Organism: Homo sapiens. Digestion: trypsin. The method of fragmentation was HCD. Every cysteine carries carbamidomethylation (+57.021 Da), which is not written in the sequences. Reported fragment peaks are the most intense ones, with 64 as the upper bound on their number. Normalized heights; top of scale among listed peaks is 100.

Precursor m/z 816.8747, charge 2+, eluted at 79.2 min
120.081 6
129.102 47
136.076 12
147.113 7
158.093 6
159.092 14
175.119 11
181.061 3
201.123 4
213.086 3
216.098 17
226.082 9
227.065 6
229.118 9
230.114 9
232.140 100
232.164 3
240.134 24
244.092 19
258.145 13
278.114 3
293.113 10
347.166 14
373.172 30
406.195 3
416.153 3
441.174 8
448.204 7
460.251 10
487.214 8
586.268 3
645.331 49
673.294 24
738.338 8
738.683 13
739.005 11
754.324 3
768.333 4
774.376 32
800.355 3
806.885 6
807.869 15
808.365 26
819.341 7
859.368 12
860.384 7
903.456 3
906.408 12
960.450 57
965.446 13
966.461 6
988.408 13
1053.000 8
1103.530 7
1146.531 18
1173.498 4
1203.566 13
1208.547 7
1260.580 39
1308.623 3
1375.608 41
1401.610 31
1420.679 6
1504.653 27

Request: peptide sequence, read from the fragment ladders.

The precursor appears at m/z 816.8747 with charge 2+; its neutral mass is 1631.735 Da.

The y series is read from the C-terminus and starts from water plus a proton (19.018):
y1 175.119: +156.101 = R
y2 232.140: +57.021 = G
y3 347.166: +115.026 = a mass that would fit D
y4 460.251: +113.085 = L/I
y6 645.331: +185.080 = a gap that could be A + N, or G + Q
y7 774.376: +129.045 = E
y8 960.450: +186.074 = W
y9 1146.531: +186.081 = W
y10 1203.566: +57.035 = G
y11 1260.580: +57.014 = G
y12 1375.608: +115.028 = D
y13 1504.653: +129.045 = E
Whole peptide (MH+) minus the last y ion: 128.09 = K

b ladder as read from the N-terminus, with a proton (1.007) as the base:
b2 258.145: +257.138 = a gap that could be E + K, or R + T
b3 373.172: +115.027 = D
b? 487.214: +114.042 = a mass that would fit N, or G + G
b? 673.294: +186.080 = W
b? 859.368: +186.074 = W
b? 988.408: +129.040 = E
b? 1173.498: +185.090 = a gap that could be A + N, or G + Q
b? 1401.610: +228.112 = a gap that could be D + L/I, or E + V, or M + P
Spacing between the final b ion and MH+ minus water: 213.12 = a gap that could be G + R, or N + V

Combined: KEDGGWWE[185.090 Da]L[115.026 Da]GR. These steps give only the mass of each gap. Each L may be isoleucine.

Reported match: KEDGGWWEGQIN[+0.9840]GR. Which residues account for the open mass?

The gap of 185.090 is GQ, calculated 185.080.
The gap of 115.026 is N[+0.9840], calculated 115.027.
Total: 1631.733 Da calculated, 1631.735 Da from the precursor.

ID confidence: 99%
Ions assigned:
ion	m/z
y2	232.140
y8	960.450
y6	645.331
y12	1375.608
y11	1260.580
y7	774.376
b12	1401.610
b3	373.172
y13	1504.653
precursor-NH3++	808.365
b6	673.294
b2-H2O	240.134
y9	1146.531
precursor-H2O++	807.869
immonium W	159.092
y3	347.166
b2	258.145
y10	1203.566
b8	988.408
b7	859.368
y1	175.119
y4	460.251
internal IN[+0.9840]	229.118
b5	487.214
y1-NH3	158.093
b10	1173.498
internal IN[+0.9840]-CO	201.123
internal DGGW	416.153